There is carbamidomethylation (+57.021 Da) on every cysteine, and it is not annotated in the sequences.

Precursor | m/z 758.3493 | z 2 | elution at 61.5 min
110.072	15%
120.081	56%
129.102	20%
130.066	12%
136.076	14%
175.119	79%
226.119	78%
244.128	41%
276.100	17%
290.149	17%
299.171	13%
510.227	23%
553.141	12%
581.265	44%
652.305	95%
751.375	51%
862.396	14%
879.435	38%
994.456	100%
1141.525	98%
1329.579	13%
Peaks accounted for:
m/z 175.119: y1
m/z 290.149: y2
m/z 510.227: y4
m/z 581.265: y5
m/z 652.305: y6
m/z 751.375: y7
m/z 879.435: y8
m/z 994.456: y9
m/z 1141.525: y10
m/z 1329.579: y12
m/z 244.128: b3
m/z 862.396: y8-NH3
m/z 226.119: b3-H2O
m/z 276.100: int. SGM
m/z 299.171: int. QVA
m/z 120.081: imm. F
m/z 136.076: imm. Y
Putative IDs:
* VSGMFDQVAAGYDR (confidence 0.99)
Mods: none
Calculated mass: 1514.6824 Da
Mass error: +1.1 ppm
Explained intensity: 93%
Cleavages seen: 11 of 13
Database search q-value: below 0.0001
Source protein: Demethylmenaquinone methyltransferase (menG, A0AAD3X311)
Residues: 18-31
Order not fixed by the main ion series: V1-S2, G11-Y12

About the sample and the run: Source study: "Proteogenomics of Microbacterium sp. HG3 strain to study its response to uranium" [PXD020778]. The biological source of the sample is Microbacterium sp. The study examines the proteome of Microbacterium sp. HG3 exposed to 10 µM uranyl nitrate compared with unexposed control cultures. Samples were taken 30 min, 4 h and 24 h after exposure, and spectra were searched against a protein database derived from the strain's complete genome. Conditions of this sample: strain: HG3. Cleaved with trypsin. Which instrument? Q Exactive HF.